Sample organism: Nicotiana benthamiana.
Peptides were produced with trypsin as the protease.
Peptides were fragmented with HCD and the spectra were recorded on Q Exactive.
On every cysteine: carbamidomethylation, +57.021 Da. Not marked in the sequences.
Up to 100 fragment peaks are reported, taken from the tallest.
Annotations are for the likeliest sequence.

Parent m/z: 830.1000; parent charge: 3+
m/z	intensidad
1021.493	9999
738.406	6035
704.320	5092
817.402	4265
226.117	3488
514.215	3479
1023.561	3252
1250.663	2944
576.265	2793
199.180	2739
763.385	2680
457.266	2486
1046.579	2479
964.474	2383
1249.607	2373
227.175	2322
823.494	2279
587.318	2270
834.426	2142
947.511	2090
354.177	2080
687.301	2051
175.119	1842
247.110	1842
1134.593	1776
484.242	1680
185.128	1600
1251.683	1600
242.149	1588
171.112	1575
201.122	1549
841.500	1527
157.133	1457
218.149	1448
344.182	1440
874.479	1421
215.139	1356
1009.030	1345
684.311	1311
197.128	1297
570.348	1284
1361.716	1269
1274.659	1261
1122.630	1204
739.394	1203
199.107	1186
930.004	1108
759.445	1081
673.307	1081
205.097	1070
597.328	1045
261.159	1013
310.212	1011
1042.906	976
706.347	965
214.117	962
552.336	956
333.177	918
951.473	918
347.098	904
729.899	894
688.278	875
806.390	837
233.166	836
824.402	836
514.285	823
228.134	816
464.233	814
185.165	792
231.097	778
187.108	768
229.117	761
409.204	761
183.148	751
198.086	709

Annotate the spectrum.
y2 = 218.15, y3 = 333.18, y5 = 576.27, y6 = 704.32, y7 = 817.40, y7^2 = 409.20, y8 = 964.47, y9 = 1021.49, y10 = 1134.59, y11 = 1249.61, y15^2 = 824.40, b2 = 227.18, b4 = 457.27, b5 = 570.35, b8 = 841.50, y2-17 = 201.12, y6-17 = 687.30, y18-17^2 = 951.47, b3-18 = 310.21, b5-18 = 552.34, b8-18 = 823.49, a2 = 199.18, int LTE = 344.18, int PTEAD = 514.22

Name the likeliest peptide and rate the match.
LLTELLGTPTEADLGFLQNEDAK
Posterior probability: 99%